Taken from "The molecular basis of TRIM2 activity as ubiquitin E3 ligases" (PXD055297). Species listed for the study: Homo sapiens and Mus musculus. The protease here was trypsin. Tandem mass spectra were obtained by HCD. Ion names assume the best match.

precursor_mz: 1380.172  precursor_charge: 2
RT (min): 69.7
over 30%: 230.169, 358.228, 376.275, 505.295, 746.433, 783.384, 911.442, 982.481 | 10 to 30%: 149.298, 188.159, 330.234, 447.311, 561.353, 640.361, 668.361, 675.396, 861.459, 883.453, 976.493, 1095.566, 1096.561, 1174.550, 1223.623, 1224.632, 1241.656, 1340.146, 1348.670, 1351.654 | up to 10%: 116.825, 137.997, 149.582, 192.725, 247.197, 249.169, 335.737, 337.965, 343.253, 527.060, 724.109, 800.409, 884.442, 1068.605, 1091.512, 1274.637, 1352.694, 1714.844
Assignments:
- 376.275: y1 +K(tmt)
- 447.311: y2 +A
- 561.353: y3 +N
- 675.396: y4 +N
- 746.433: y5 +A
- 861.459: y6 +D
- 976.493: y7 +D
- 1091.512: y8 +D
- 358.228: b1 +(tmt)-Q
- 505.295: b2 +F
- 668.361: b3 +Y
- 783.384: b4 +D
- 911.442: b5 +Q
- 982.481: b6 +A
- 1095.566: b7 +L
- 1223.623: b8 +Q
- 1174.550: y9-CH4SO
- 330.234: a1
- 640.361: a3
- 883.453: a5
- 230.169: intact tag
- 1096.561: b7 iso1
- 1224.632: b8 iso1
Candidates:
- (tmt)-QFYDQALQQAVM(ox)DDDANNAK(tmt), very strong, 99%
Mods: a TMT 6/10/11-plex tag on the N-terminus, oxidation on M12 and a TMT 6/10/11-plex tag on K20 | Elemental formula: C112[13C]8H185N29[15N]2O41S | Intensity explained: 78% | Bond coverage: 16 of 19 | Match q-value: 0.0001 | Source protein: CD81 antigen (Cd81, P35762) | Protein positions: 125-144 | Species: Mus musculus | Neutral mass: 2758.329 Da | Stretches of unproven order: Q9-M12